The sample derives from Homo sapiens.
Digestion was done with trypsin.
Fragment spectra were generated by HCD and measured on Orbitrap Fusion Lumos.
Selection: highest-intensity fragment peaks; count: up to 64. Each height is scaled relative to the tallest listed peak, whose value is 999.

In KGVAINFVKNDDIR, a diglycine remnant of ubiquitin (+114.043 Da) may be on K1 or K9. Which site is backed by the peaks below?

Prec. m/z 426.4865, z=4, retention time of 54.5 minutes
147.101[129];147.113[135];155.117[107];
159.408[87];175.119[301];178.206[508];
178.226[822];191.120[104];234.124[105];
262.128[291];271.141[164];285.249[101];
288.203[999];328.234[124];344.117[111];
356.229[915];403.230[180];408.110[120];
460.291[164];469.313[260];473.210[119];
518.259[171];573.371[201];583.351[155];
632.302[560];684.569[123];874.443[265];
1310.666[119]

Answer: K9 (KGVAINFVK[GG]NDDIR). A fit to b4 at 356.229, b5 at 469.313 and y6 at 874.443 is obtained with K9 and not with K1.

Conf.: 0.99
Interpreted peaks: 288.203 (y2), 356.229 (b4), 632.302 (y5), 175.119 (y1), 874.443 (y6), 469.313 (b5), 403.230 (y3), 518.259 (y4), 583.351 (b6), 328.234 (a4)